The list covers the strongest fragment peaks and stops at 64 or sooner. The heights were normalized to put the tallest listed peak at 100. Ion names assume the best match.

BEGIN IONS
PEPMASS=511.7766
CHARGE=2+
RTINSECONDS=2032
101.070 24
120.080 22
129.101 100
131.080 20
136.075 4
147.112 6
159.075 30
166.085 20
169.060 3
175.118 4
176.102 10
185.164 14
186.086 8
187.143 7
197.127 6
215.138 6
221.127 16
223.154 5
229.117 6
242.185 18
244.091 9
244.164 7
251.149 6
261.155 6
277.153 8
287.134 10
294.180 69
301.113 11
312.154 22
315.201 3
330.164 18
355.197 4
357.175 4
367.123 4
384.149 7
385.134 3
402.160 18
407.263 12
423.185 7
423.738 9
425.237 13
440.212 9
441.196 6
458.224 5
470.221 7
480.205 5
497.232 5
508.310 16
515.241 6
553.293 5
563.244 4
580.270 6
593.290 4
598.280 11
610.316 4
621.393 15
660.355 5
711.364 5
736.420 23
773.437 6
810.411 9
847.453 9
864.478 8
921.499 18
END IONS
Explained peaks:
166.085  y_1 +F
294.180  y_2 +K
407.263  y_3 +I
508.310  y_4 +T
621.393  y_5 +L
736.420  y_6 +D
864.478  y_7 +Q
921.499  y_8 +G
159.075  b_2 +TG
287.134  b_3 +Q
402.160  b_4 +D
515.241  b_5 +L
277.153  y_2-17
847.453  y_7-17
423.738  y_7-18^2+
384.149  b_4-18
385.134  b_4-17
497.232  b_5-18
598.280  b_6-18
711.364  b_7-18
131.080  a_2
186.086  internal GQ
187.143  internal LT-28
197.127  internal LT-18
215.138  internal LT
229.117  internal DL
242.185  internal IK
244.091  internal QD
301.113  internal GQD
312.154  internal DLT-18
330.164  internal DLT
357.175  internal QDL
458.224  internal QDLT
101.070  Q immonium
120.080  F immonium
Rank 1: TGQDLTIKF
How sure: very strong
Bond coverage: 8 of 8; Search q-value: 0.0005; Taxon: Flavobacterium johnsoniae; Observed mass: 1021.539 Da; Residues the ladder does not order: none

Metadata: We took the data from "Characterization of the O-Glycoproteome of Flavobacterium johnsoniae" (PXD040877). Organism(s): Flavobacterium johnsoniae UW101. Proteins were digested with trypsin. The experiment used Orbitrap Fusion Lumos as its mass spectrometer.